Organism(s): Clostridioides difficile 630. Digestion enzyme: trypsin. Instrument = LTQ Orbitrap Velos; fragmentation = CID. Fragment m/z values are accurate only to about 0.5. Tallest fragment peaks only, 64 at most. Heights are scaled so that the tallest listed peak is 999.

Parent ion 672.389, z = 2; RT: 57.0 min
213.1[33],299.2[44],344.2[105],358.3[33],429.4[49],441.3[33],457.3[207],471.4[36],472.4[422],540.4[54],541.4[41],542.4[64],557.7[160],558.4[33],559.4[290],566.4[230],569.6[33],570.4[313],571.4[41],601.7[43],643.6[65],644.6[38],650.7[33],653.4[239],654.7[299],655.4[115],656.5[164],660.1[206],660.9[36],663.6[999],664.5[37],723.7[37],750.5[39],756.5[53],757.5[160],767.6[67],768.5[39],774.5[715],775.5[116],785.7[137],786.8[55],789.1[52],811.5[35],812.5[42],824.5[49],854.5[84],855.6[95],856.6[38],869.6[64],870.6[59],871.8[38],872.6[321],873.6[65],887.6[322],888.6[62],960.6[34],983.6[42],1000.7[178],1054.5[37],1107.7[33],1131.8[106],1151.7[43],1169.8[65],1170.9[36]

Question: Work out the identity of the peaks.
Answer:
ion	m/z
y4	472.4
y5 +S	559.4
y7 +TN	774.5
y8 +L	887.6
y9 +L	1000.7
y10 +M	1131.8
y10++	566.4
b2 +VI	213.1
b3 +M	344.2
b4 +L	457.3
b5 +L	570.4
b7 +TN	785.7
b8 +S	872.6
b11 +PSI	1169.8
y3-NH3	358.3
y6-NH3	656.5
y7-H2O	756.5
y7-NH3	757.5
y8-H2O	869.6
y9-NH3	983.6
b6-H2O	653.4
b7-H2O	767.6
b8-H2O	854.5
b8-NH3	855.6
b11-H2O	1151.7
a4	429.4
precursor-H2O++	663.6
b5 M+1	571.4
y7 M+1	775.5
b7 M+1	786.8
b8-NH3 M+1	856.6
b8 M+1	873.6
y8 M+1	888.6
b11 M+1	1170.9

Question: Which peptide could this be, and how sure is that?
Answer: VIMLLTNSPSIR - 99%

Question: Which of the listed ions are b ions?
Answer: b2, b3, b4, b5, b7, b8 and b11.

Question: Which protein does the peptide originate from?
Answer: Lysine--tRNA ligase (lysS, Q181F2), residues 477 to 488.

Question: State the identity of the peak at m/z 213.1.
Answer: Ion b2 is the peak at m/z 213.1: the first 2 residues (VI), charge 1+.